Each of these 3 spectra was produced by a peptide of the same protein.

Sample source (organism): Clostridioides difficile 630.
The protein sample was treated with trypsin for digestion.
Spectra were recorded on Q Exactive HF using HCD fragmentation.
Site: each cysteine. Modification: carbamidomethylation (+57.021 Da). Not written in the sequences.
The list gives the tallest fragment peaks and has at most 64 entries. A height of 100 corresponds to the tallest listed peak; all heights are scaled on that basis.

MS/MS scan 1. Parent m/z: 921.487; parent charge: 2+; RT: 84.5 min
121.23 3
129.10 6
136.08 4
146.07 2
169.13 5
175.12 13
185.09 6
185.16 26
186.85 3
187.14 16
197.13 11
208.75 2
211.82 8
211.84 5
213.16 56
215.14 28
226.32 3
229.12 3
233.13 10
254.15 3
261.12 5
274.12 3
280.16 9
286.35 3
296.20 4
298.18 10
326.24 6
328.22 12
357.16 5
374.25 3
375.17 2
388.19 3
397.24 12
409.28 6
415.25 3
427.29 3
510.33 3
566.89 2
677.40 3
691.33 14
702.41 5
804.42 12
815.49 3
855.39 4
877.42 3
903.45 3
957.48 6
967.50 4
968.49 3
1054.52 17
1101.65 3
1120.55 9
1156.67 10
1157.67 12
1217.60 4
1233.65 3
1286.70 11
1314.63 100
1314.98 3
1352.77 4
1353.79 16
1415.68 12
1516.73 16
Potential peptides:
1) IVITTPYSYISSNIDR [almost certain]
Annotation: 136.08 = Imm-Y | 175.12 = y1 | 185.16 = a2 | 187.14 = IT-28 internal | 197.13 = IT-18 internal | 213.16 = b2 | 215.14 = IT internal | 229.12 = ID internal | 233.13 = PY-28 internal | 261.12 = PY internal | 326.24 = b3 | 409.28 = b4-18 | 415.25 = VITT internal | 427.29 = b4 | 510.33 = b5-18 | 691.33 = y6 | 804.42 = y7 | 1054.52 = y9 | 1314.63 = y11 | 1415.68 = y12 | 1516.73 = y13

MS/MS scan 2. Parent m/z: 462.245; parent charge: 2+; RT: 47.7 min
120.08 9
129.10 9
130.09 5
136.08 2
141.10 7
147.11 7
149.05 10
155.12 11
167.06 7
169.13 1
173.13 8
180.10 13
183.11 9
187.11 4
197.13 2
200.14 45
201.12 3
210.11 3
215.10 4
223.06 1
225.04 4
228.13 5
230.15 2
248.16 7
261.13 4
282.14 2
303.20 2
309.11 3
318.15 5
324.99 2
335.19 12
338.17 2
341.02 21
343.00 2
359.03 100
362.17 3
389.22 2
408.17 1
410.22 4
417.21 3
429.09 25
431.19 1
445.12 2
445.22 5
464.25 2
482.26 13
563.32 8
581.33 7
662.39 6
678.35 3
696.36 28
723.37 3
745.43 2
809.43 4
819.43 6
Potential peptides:
1) NIDVFSTK [almost certain]
Annotation: 120.08 = Imm-F | 129.10 = y1-18 | 130.09 = y1-17 | 147.11 = y1 | 200.14 = a2 | 228.13 = b2 | 230.15 = y2-18 | 248.16 = y2 | 335.19 = y3 | 362.17 = DVF internal | 464.25 = y4-18 | 482.26 = y4 | 563.32 = y5-18 | 581.33 = y5 | 678.35 = y6-18 | 696.36 = y6

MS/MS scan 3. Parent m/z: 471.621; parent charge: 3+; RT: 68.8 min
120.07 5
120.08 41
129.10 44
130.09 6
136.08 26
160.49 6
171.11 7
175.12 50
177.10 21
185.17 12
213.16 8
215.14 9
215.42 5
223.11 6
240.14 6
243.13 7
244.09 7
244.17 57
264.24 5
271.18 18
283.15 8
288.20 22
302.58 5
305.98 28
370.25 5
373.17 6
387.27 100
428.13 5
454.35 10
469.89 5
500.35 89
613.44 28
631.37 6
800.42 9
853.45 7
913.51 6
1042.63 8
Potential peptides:
1) IEKDISNLIVLR [almost certain]
Annotation: 175.12 = y1 | 185.17 = IV-28 internal | 213.16 = IV internal | 215.14 = a2 | 243.13 = b2 | 271.18 = y2-17 | 288.20 = y2 | 370.25 = y3-17 | 373.17 = EKD internal | 387.27 = y3 | 500.35 = y4 | 613.44 = y5 | 800.42 = b7 | 913.51 = b8 | 1042.63 = y9

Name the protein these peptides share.
Uncharacterized protein (CD630_10370, Q18AN7).

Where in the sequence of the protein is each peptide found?
NIDVFSTK (355-362), IVITTPYSYISSNIDR (524-539), IEKDISNLIVLR (556-567).

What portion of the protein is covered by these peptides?
36 of 637 amino acid residues (6%).